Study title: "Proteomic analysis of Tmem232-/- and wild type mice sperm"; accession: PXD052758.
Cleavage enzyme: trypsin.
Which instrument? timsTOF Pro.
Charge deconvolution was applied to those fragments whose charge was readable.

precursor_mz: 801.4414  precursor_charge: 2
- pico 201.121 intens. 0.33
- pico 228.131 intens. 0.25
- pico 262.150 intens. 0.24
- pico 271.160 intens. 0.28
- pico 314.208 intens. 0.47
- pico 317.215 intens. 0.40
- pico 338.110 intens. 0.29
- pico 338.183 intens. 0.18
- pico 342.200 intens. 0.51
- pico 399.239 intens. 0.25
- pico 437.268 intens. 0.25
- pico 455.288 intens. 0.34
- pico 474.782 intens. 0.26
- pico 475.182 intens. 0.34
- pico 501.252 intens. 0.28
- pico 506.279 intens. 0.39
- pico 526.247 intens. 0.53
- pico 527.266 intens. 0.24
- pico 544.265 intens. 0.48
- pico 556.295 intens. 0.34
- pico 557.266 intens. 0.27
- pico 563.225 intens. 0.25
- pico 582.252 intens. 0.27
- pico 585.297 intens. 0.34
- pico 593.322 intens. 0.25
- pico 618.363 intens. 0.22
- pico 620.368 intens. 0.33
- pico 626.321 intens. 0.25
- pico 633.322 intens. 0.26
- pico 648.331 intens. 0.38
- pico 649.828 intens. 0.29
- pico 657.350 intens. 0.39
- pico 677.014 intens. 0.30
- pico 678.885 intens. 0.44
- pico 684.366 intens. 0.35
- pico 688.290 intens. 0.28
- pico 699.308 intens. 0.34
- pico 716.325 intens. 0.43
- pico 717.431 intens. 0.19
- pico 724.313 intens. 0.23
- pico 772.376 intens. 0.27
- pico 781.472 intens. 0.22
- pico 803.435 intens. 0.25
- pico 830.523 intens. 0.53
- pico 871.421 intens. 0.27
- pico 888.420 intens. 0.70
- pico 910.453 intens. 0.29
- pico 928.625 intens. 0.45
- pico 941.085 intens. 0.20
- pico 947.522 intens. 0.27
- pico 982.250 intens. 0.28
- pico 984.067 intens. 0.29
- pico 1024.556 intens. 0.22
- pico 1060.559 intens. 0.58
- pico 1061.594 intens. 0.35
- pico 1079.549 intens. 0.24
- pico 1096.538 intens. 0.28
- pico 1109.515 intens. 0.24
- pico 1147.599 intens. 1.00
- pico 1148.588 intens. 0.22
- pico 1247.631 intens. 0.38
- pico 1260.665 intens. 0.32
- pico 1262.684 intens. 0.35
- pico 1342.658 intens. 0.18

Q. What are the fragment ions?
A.
618.363,y5
717.431,y6
830.523,y7
1060.559,y9
1147.599,y10
1260.665,y11
342.200,b3
455.288,b4
657.350,b6
772.376,b7
678.885,y12-NH3++
437.268,b4-H2O
201.121,a2
314.208,a3

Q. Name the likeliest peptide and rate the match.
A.
- LDILSN(+0.98)DLVINMLK (prob. 0.95)

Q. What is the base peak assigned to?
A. The peak at m/z 1147.599 belongs to y10, i.e. the last 10 residues (SNDLVINMLK), charge 1+.